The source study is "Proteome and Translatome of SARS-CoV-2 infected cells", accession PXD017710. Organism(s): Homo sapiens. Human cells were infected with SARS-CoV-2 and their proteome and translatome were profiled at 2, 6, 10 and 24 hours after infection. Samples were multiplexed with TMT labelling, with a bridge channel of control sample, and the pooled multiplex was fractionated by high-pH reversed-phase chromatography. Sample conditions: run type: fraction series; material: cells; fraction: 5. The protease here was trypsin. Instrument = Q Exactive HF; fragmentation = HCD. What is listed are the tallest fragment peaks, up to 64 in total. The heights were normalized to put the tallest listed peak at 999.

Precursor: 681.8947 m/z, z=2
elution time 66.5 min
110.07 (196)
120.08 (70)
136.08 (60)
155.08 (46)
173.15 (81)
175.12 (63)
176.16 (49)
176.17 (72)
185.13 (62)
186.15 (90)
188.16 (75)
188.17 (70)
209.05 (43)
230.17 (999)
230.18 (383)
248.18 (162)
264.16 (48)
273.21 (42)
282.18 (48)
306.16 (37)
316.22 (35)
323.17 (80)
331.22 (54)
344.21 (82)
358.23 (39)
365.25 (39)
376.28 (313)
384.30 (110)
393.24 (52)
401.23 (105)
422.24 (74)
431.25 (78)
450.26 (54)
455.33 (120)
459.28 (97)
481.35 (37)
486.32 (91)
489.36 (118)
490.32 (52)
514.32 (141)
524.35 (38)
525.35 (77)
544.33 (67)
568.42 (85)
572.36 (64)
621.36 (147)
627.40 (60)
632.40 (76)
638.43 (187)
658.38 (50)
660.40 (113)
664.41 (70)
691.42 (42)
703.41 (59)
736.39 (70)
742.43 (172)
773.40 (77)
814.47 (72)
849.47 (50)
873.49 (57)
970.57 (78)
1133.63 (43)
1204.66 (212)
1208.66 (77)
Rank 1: (+229.16)-NGLLDMNK(+229.16) (very high)
PTMs: a TMT 6/10/11-plex tag on the N-terminus and a TMT 6/10/11-plex tag on K8
Intensity explained: 36%
Bond coverage: 7 of 7
Organism: Homo sapiens
Order taken from the database: none
Ions assigned: 376.28 is y1, 490.32 is y2, 621.36 is y3, 736.39 is y4, 849.47 is y5, 344.21 is b1, 401.23 is b2, 514.32 is b3, 627.40 is b4, 742.43 is b5, 316.22 is a1, 486.32 is a3, 230.17 is cleaved tag